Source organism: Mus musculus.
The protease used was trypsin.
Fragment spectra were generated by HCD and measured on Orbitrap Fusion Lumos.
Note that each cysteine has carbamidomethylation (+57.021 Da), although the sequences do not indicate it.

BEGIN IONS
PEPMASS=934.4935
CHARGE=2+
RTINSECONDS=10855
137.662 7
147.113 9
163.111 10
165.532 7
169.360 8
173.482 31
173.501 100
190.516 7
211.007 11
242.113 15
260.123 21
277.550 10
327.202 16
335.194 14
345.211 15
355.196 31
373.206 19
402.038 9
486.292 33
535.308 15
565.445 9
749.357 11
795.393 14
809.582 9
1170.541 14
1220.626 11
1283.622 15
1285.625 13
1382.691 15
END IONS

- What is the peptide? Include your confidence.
  TGTIIVIDM[Oxidation]LMESISTK, probability 95%

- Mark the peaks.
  {"y1": 147.113, "b3-H2O": 242.113, "b3": 260.123, "y3": 335.194, "a4": 345.211, "b4-H2O": 355.196, "b4": 373.206, "b5": 486.292, "y5": 535.308, "y7": 795.393, "y10": 1170.541, "y11": 1283.622, "y12": 1382.691}

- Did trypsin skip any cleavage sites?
  No.

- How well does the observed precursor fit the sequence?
  With a calculated m/z of 934.4914, the error comes to +2.3 ppm.

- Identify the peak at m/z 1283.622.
  m/z 1283.622 is identified as y11, representing the last 11 residues (IDMLMESISTK), charge 1+.

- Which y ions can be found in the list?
  y1, y3, y5, y7, y10, y11 and y12.